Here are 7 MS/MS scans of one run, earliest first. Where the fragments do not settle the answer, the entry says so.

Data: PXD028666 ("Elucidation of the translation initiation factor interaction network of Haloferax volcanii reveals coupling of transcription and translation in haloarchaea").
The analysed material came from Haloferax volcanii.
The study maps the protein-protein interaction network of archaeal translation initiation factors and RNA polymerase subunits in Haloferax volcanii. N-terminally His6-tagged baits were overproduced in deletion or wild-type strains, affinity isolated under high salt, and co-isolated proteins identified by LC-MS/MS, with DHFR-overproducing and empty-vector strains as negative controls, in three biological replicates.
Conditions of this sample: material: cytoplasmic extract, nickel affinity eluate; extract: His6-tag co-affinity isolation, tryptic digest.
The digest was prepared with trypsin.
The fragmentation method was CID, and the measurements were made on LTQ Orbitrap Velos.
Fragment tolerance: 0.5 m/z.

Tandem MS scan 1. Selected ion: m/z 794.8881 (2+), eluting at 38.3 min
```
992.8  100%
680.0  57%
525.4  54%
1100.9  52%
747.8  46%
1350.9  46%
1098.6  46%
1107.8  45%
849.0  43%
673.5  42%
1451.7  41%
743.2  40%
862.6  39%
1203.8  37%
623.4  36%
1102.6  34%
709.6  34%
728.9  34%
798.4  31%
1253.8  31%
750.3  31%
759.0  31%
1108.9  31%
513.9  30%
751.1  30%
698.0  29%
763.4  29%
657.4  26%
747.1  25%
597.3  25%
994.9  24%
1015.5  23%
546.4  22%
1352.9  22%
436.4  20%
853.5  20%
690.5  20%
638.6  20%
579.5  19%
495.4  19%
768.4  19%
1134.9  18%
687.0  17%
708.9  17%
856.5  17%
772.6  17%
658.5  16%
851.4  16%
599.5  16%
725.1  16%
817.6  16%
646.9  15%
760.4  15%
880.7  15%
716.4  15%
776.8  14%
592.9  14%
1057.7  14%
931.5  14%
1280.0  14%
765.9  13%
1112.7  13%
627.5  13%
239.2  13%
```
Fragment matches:
y7 673.5
y8 772.6
y10 992.8
y11 1107.8
y13 1280.0
y14 1350.9
y15 1451.7
b2 239.2
b6 597.3
b8 817.6
b6-H2O 579.5
y11 iso1 1108.9
Assignment: HTATADGYVAGAAVER, probability 90%
Chemical formula: C67H105N21O24; Measured neutral mass: 1587.762 Da

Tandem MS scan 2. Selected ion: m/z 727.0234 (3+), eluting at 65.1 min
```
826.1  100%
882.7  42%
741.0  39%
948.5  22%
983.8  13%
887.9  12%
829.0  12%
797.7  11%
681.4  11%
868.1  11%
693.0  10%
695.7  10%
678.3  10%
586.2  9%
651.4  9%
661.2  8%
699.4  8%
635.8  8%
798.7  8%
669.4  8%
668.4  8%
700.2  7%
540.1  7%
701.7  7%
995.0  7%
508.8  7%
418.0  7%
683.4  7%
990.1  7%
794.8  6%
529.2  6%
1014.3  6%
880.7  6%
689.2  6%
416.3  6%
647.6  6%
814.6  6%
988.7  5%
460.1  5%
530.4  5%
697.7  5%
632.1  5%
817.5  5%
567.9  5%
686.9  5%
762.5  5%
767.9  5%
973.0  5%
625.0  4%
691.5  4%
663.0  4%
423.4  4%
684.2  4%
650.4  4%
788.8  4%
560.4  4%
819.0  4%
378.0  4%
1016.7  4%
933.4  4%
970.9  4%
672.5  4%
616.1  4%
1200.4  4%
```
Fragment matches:
y6 661.2
y14²⁺ 741.0
y15²⁺ 797.7
y16²⁺ 826.1
y17²⁺ 882.7
y19²⁺ 983.8
b5 416.3
b6 529.2
b7 586.2
b8 699.4
b15²⁺ 695.7
b8-H2O 681.4
Assignment: GGVAMIGLGESDSESKAQESVK, probability 90%
Chemical formula: C89H151N25O36S; Protein: Cell division protein FtsZ 1 (ftsZ1, Q48327); Measured neutral mass: 2178.048 Da

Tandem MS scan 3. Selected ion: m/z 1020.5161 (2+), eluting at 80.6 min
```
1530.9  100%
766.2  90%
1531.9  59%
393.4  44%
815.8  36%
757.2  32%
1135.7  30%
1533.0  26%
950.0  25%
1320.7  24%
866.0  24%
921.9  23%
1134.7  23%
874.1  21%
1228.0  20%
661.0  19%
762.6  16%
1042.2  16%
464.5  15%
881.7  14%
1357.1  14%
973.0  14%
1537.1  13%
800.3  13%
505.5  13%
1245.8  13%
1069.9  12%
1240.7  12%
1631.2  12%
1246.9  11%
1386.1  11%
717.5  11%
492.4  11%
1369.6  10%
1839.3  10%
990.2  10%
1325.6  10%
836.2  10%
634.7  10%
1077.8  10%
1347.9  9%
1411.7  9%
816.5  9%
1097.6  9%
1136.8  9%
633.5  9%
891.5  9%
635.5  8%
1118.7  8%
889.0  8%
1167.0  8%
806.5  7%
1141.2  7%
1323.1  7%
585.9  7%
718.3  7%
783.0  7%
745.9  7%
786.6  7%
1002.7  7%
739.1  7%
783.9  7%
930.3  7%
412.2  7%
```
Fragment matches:
y5 505.5
y7 762.6
y8 891.5
y10 1077.8
y11 1134.7
y13 1320.7
y13²⁺ 661.0
y14²⁺ 717.5
y15 1530.9
y15²⁺ 766.2
y16²⁺ 815.8
y17²⁺ 866.0
y15-H2O²⁺ 757.2
b4-H2O 393.4
b5-H2O 492.4
y15 iso1 1531.9
Assignment: [Gln->pyro-Glu]-QVVTVPLGEGGEEKESGVSR, probability 99%
Chemical formula: C86H142N24O33; Protein: ArNOG04375 family protein (HVO_0421, D4GRW2); Measured neutral mass: 2039.018 Da

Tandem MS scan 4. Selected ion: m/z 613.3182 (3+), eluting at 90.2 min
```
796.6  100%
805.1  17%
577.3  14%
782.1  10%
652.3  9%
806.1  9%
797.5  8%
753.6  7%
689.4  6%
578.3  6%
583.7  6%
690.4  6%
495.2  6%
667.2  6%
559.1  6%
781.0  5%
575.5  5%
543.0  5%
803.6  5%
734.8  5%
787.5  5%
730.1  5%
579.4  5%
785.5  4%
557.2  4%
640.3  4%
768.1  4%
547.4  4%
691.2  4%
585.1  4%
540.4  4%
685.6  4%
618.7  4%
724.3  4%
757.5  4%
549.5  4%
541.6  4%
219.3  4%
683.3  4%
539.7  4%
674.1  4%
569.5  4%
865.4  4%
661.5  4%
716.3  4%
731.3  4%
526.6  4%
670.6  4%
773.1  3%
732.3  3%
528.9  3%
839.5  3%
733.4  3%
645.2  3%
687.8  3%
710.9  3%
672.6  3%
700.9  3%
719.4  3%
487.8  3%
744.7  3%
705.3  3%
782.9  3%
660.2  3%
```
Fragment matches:
y5 575.5
y7 803.6
y14²⁺ 796.6
b14²⁺ 782.1
Assignment: FVSGMREEVIDSLVEK, probability 90%
Chemical formula: C80H132N20O27S; Measured neutral mass: 1836.933 Da

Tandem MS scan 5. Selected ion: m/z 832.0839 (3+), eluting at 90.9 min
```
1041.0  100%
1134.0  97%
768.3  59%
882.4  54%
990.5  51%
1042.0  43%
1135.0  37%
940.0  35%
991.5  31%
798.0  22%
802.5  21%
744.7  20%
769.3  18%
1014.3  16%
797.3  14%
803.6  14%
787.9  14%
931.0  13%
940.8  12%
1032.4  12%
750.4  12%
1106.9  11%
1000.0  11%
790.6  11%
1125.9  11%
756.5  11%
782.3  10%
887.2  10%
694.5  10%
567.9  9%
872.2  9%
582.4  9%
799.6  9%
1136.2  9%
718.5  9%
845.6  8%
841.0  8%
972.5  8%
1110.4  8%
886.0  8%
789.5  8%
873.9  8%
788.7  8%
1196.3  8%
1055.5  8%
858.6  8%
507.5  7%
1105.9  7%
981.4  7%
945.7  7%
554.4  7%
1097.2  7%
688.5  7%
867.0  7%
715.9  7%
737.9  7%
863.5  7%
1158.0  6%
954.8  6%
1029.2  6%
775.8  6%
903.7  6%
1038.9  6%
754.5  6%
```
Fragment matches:
y9²⁺ 567.9
y13²⁺ 768.3
y15²⁺ 882.4
y18²⁺ 1041.0
y20²⁺ 1134.0
b8 845.6
b17-H2O²⁺ 863.5
Assignment: DLGETTDLDGLTEGNLVREYKR, probability 80%; or anything else, probability 20%
Measured neutral mass: 2493.230 Da

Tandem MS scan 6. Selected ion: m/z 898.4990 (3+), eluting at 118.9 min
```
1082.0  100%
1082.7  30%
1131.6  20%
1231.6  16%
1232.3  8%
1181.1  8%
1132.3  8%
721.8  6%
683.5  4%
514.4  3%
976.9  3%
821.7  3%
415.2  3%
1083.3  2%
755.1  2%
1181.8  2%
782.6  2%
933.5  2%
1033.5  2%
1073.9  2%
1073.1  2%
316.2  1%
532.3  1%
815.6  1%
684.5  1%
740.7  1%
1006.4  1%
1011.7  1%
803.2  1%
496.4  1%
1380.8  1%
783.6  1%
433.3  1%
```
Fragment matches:
y6 683.5
y7 782.6
y17²⁺ 933.5
y18²⁺ 976.9
y20²⁺ 1082.0
y20³⁺ 721.8
y21²⁺ 1131.6
y22²⁺ 1181.1
b5 532.3
b5-H2O 514.4
b12 or y23²⁺ 1231.6
y6 iso1 684.5
y7 iso1 783.6
Assignment: TMTVVPLSLFAASHVKNDVPLAVQR, probability 90%
Chemical formula: C121H201N33O34S; Measured neutral mass: 2692.475 Da

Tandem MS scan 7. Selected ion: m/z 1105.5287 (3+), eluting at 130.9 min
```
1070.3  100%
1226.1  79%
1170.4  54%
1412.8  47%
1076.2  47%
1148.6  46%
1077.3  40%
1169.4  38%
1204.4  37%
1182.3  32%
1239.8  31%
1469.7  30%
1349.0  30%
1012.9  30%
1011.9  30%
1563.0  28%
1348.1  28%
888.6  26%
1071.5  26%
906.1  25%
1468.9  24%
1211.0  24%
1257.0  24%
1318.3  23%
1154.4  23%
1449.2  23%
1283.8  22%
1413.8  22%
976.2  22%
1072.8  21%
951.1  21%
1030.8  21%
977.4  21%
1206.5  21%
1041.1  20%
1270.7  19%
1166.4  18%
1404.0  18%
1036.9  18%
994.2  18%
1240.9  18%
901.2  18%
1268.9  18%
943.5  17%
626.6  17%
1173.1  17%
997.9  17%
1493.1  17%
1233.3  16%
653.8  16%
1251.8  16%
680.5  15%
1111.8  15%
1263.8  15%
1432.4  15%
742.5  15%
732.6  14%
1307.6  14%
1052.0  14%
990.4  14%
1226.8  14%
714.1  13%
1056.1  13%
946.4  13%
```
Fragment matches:
b10 1148.6
b13²⁺ 732.6
b17²⁺ 976.2
b18²⁺ 1011.9
b19²⁺ 1076.2
b20²⁺ 1111.8
b21²⁺ 1169.4
b24²⁺ 1348.1
b26²⁺ 1468.9
b28²⁺ or b14 1563.0
Assignment: FVSGMREEVIDSLVEKMAEADIDEELSTTA, probability 90%
Chemical formula: C140H228N34O54S2; Measured neutral mass: 3313.564 Da